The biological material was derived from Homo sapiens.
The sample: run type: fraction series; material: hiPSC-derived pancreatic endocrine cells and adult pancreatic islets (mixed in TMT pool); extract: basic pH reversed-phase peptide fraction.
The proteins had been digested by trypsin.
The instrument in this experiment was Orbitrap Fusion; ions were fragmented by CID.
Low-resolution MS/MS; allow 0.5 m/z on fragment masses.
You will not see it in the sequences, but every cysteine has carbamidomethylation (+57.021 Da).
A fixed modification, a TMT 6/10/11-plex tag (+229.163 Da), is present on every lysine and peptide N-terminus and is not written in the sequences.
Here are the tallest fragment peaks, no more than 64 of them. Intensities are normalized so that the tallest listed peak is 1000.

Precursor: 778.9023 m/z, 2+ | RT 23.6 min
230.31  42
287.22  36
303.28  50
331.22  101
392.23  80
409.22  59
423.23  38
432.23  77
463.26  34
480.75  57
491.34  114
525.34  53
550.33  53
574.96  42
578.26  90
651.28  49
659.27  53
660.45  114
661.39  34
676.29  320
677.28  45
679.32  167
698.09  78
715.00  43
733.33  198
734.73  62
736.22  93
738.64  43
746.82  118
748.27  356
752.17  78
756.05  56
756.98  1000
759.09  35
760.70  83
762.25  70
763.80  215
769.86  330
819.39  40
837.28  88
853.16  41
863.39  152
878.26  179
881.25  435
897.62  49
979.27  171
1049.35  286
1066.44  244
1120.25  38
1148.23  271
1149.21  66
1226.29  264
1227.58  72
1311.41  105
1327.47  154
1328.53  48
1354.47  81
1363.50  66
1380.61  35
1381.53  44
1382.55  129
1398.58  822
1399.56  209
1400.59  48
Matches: {"TCSTTTPAVYAR": 0.99}
Error: +2.1 ppm
Share of listed intensity explained: 45%
Cleavages seen: 9 of 11
Protein: Chymotrypsinogen B2 (CTRB2, Q6GPI1)
Protein positions: 237-248
Protein's organism: Homo sapiens
Residues the ladder does not order: P7-A8
Ion assignments: 409.22: y3 | 676.29: y6 | 878.26: y8 | 979.27: y9 | 1066.44: y10 | 1226.29: y11 | 331.22: b1 | 491.34: b2 | 578.26: b3 | 679.32: b4 | 881.25: b6 | 1049.35: b8 | 1148.23: b9 | 1311.41: b10 | 1382.55: b11 | 659.27: y6-NH3 | 762.25: b5-H2O | 863.39: b6-H2O | 463.26: a2 | 550.33: a3 | 651.28: a4 | 752.17: a5 | 1354.47: a11 | 769.86: prec-H2O^2+ | 677.28: y6 13C | 1149.21: b9 13C